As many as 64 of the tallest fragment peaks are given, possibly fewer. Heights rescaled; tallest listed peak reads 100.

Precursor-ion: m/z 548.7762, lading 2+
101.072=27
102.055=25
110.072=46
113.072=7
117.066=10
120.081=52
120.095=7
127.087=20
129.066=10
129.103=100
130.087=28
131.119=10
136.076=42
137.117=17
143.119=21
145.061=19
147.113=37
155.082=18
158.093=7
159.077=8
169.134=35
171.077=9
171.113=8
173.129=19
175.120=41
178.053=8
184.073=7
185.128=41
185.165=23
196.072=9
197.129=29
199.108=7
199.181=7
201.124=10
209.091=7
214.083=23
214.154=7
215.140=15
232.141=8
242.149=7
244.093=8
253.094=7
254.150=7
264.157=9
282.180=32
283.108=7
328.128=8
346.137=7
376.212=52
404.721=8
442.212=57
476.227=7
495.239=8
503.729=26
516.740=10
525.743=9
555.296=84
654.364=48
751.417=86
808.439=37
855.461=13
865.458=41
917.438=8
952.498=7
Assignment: GSSGGPVLC(cam)PR(+10) (confident, 99%)
Modified residues: carbamidomethylation on C9 and a heavy SILAC label on R11; Error: +0.7 ppm; Explained intensity: 40%; Cleavages seen: 9 of 10; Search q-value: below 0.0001; Measured neutral mass: 1095.538 Da
Peak assignments:
117.066 a2
145.061 b2
185.128 y1
214.083 b3-H2O
254.150 int. GPV
282.180 y2
328.128 b5-H2O
346.137 b5
376.212 y6^2+
404.721 y7^2+
442.212 y3
555.296 y4
654.364 y5
751.417 y6
808.439 y7
865.458 y8
952.498 y9

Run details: Recorded for this sample: organism: Homo sapiens; hepatitis C virus; strain: Huh7.5; material: cell lysate streptavidin pull-down; extract: biotinylated proteins, streptavidin enrichment, in-gel trypsin digest. Peptides were produced with trypsin as the protease. The instrument was Q Exactive, and the fragmentation method was HCD.